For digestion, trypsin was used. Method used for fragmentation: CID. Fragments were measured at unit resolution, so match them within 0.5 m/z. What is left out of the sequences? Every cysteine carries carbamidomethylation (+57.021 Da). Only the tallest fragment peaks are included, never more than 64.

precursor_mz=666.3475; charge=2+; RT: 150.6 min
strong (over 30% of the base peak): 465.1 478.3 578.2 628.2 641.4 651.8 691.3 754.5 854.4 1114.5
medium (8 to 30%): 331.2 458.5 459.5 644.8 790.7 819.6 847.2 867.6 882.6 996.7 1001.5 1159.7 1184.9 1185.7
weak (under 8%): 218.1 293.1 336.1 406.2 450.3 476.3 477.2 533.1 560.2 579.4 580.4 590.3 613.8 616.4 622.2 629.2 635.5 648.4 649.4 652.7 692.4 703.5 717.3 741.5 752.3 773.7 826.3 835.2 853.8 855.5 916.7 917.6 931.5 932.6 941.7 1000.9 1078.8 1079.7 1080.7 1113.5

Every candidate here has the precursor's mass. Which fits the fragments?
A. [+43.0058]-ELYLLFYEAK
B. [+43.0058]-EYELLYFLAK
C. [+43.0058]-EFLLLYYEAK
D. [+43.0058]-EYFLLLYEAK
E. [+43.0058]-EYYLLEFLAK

[+43.0058]-EYELLYFLAK (B).

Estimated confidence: fairly confident, 90%
Matched peaks:
- y(5), 641.4
- y(4), 478.3
- b(4), 578.2
- y(6), 754.5
- b(5), 691.3
- b(6), 854.4
- b(3), 465.1
- b(8), 1114.5
- y(7), 867.6
- y(9), 1159.7
- b(7), 1001.5
- y(3), 331.2
- y(8), 996.7
- b(9), 1185.7
- y(2), 218.1
- b(2), 336.1
- b(4)-H2O, 560.2
- b(6) isotope, 855.5
- b(5) isotope, 692.4